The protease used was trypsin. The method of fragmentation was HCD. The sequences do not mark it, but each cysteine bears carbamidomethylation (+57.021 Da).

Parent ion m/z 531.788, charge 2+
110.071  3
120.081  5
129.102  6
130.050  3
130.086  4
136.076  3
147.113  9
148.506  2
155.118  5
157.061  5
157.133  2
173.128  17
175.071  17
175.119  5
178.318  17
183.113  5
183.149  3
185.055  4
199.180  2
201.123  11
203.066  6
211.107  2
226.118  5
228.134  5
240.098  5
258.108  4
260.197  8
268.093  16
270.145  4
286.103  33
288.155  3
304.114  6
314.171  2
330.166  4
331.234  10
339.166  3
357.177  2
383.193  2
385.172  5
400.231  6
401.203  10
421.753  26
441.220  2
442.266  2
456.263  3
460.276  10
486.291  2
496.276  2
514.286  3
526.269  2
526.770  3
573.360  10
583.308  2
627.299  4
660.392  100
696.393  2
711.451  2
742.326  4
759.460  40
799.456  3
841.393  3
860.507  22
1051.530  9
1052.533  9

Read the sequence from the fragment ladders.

A neutral mass of 1061.561 Da follows from the precursor at m/z 531.788 with charge 2+.

Reading the y ions from the C-terminus, with water plus a proton (19.018) as the start:
y1 147.113: +128.095 = K
y2 260.197: +113.084 = L/I
y3 331.234: +71.037 = A
y4 460.276: +129.042 = E
y5 573.360: +113.084 = L/I
y6 660.392: +87.032 = S
y7 759.460: +99.068 = V
y8 860.507: +101.047 = T
Mass difference, last y ion to MH+: 202.06 = possibly A + M, or D + S

b ladder from the N-terminus, baseline proton = 1.007:
b2 203.066: +202.059 = possibly A + M, or D + S
b3 304.114: +101.048 = T

Together the steps give <gap 202.059>TVSLEALK, with each open stretch written as its mass. L is written for L/I.

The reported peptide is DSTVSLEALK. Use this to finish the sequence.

Gap 202.059 -> DS (202.059)
Calculated mass 1061.560 Da; observed 1061.561 Da.

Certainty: 99%
Fragment assignments:
m/z 129.10: y1-18
m/z 130.09: y1-17
m/z 147.11: y1
m/z 173.13: int(TV-28)
m/z 175.07: a2
m/z 183.11: int(TV-18)
m/z 185.06: b2-18
m/z 201.12: int(TV)
m/z 203.07: b2
m/z 260.20: y2
m/z 270.15: int(STV-18)
m/z 286.10: b3-18
m/z 288.16: int(STV)
m/z 304.11: b3
m/z 314.17: int(LEA)
m/z 330.17: int(SLE)
m/z 331.23: y3
m/z 385.17: b4-18
m/z 401.20: int(SLEA)
m/z 421.75: y8-18^2+
m/z 442.27: y4-18
m/z 460.28: y4
m/z 573.36: y5
m/z 660.39: y6
m/z 759.46: y7
m/z 860.51: y8